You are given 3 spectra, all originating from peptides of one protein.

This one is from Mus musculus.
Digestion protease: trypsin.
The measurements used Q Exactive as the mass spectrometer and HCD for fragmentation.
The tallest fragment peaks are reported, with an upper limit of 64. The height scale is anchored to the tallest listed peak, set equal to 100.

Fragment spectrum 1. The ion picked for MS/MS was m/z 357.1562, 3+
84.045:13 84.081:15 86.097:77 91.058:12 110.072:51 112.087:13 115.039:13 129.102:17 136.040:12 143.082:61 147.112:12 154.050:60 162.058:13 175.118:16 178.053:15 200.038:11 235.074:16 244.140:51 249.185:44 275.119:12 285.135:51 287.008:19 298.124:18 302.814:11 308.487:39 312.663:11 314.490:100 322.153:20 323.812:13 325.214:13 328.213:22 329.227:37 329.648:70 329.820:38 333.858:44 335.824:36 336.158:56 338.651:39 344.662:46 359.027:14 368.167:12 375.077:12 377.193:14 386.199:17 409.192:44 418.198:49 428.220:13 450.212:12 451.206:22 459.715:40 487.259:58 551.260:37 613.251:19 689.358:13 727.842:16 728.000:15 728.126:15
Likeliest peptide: SM(+15.99)FHTQM(+15.99)R - very high
Marked peaks:
84.045 13 Q-NH3 immonium
84.081 15 unassigned
86.097 77 unassigned
91.058 12 unassigned
110.072 51 H immonium
112.087 13 R-NH3 immonium
115.039 13 unassigned
129.102 17 unassigned
136.040 12 unassigned
143.082 61 unassigned
147.112 12 unassigned
154.050 60 unassigned
162.058 13 unassigned
175.118 16 y1
178.053 15 unassigned
200.038 11 unassigned
235.074 16 b2
244.140 51 unassigned
249.185 44 unassigned
275.119 12 unassigned
285.135 51 unassigned
287.008 19 unassigned
298.124 18 unassigned
302.814 11 unassigned
308.487 39 unassigned
312.663 11 y5-CH4SO^2
314.490 100 unassigned
322.153 20 y2
323.812 13 unassigned
325.214 13 unassigned
328.213 22 unassigned
329.227 37 unassigned
329.648 70 unassigned
329.820 38 unassigned
333.858 44 unassigned
335.824 36 prec-CH4SO^3
336.158 56 unassigned
338.651 39 unassigned
344.662 46 y5^2
359.027 14 unassigned
368.167 12 unassigned
375.077 12 unassigned
377.193 14 unassigned
386.199 17 y6-CH4SO^2
409.192 44 y6-H2O^2
418.198 49 y6^2
428.220 13 unassigned
450.212 12 y3
451.206 22 unassigned
459.715 40 unassigned
487.259 58 y4-CH4SO
551.260 37 y4
613.251 19 unassigned
689.358 13 unassigned
727.842 16 unassigned
728.000 15 unassigned
728.126 15 unassigned

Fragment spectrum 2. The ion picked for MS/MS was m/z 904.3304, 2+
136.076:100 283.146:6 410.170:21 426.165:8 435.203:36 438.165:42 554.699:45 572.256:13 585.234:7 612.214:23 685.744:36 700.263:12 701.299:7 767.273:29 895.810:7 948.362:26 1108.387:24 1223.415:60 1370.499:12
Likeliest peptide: (-17.03)-QYYFDC(+57.02)SC(+57.02)EHC(+57.02)QK - very high
Marked peaks:
136.076 100 Y immonium
283.146 6 unassigned
410.170 21 a3
426.165 8 internal-YFD
435.203 36 y3
438.165 42 b3
554.699 45 y8^2
572.256 13 y4
585.234 7 b4
612.214 23 y9^2
685.744 36 y10^2
700.263 12 b5
701.299 7 y5
767.273 29 y11^2
895.810 7 prec-NH3^2
948.362 26 y7
1108.387 24 y8
1223.415 60 y9
1370.499 12 y10

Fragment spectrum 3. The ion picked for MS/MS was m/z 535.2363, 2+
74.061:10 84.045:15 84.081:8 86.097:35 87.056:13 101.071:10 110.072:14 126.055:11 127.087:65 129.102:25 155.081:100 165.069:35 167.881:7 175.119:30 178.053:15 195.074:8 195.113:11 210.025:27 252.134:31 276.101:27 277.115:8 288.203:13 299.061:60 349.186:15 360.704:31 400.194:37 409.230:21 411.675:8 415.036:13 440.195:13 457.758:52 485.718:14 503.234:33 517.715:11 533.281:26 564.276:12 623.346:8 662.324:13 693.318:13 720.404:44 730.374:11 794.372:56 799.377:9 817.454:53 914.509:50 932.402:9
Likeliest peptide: M(+15.99)QTEM(+15.99)ELR - very high
Marked peaks:
74.061 10 T immonium
84.045 15 E-H2O immonium
84.081 8 unassigned
86.097 35 L/I immonium
87.056 13 unassigned
101.071 10 Q immonium
110.072 14 unassigned
126.055 11 unassigned
127.087 65 unassigned
129.102 25 unassigned
155.081 100 unassigned
165.069 35 unassigned
167.881 7 unassigned
175.119 30 y1
178.053 15 unassigned
195.074 8 unassigned
195.113 11 unassigned
210.025 27 unassigned
252.134 31 unassigned
276.101 27 b2
277.115 8 unassigned
288.203 13 y2
299.061 60 unassigned
349.186 15 unassigned
360.704 31 unassigned
400.194 37 unassigned
409.230 21 unassigned
411.675 8 unassigned
415.036 13 unassigned
440.195 13 unassigned
457.758 52 unassigned
485.718 14 unassigned
503.234 33 prec-CH4SO^2
517.715 11 unassigned
533.281 26 unassigned
564.276 12 y4
623.346 8 unassigned
662.324 13 unassigned
693.318 13 y5
720.404 44 unassigned
730.374 11 y6-CH4SO
794.372 56 y6
799.377 9 unassigned
817.454 53 unassigned
914.509 50 unassigned
932.402 9 unassigned

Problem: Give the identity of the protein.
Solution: Histone-lysine N-methyltransferase Smyd1 (Smyd1, P97443).

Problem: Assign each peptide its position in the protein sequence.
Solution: SMFHTQMR (226-233), QYYFDCSCEHCQK (269-281), MQTEMELR (442-449).

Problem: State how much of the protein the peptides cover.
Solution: covered=29; length=490 residues; coverage=6%